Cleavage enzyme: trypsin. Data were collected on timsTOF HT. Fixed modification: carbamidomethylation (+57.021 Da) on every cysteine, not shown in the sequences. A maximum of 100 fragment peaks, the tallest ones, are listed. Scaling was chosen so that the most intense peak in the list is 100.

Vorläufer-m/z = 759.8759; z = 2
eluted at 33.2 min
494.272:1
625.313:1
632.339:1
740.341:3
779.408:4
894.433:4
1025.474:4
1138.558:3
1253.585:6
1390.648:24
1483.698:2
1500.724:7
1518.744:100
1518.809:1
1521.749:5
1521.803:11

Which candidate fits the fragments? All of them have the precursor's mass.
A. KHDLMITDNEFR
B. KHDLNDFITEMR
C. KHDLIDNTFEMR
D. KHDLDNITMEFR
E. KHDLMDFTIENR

The answer is E.

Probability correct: 0.99
Peak assignments: y5 at 632.339; y6 at 779.408; y7 at 894.433; y8 at 1025.474; y9 at 1138.558; y10 at 1253.585; y11 at 1390.648; b4 at 494.272; b5 at 625.313; b6 at 740.341; p at 1518.744